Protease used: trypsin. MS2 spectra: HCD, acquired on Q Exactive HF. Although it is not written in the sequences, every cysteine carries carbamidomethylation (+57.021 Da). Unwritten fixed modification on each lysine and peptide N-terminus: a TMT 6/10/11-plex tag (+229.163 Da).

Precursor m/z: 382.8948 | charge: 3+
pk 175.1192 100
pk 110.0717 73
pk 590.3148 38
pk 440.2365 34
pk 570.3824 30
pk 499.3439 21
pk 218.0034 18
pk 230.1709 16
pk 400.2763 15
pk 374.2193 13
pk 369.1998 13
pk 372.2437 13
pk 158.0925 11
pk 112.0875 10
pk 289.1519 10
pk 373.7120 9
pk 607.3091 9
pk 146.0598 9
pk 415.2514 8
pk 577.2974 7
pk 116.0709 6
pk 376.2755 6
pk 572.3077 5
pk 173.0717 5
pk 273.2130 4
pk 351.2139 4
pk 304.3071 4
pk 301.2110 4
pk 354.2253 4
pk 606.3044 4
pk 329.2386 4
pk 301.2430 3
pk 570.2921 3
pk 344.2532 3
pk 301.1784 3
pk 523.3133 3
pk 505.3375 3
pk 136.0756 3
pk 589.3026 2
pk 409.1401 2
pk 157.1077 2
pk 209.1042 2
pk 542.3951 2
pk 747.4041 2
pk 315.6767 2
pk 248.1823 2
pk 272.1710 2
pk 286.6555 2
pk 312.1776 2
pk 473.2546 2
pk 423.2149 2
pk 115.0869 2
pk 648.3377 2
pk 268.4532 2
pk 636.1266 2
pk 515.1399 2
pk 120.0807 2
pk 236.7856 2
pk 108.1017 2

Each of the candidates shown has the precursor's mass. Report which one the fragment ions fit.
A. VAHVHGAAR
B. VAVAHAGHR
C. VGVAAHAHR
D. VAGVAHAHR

B, which is VAVAHAGHR.

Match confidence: very strong
Fragment annotation: 110.0717 [imm. H], 112.0875 [imm. R-NH3], 157.1077 [y1-H2O], 158.0925 [y1-NH3], 175.1192 [y1], 209.1042 [int AH], 230.1709 [whole tag], 289.1519 [y5^2+], 301.2430 [a1], 312.1776 [y2], 329.2386 [b1], 354.2253 [b5^2+], 369.1998 [y3], 400.2763 [b2], 423.2149 [y4-NH3], 440.2365 [y4], 499.3439 [b3], 570.3824 [b4], 577.2974 [y5], 648.3377 [y6], 747.4041 [y7]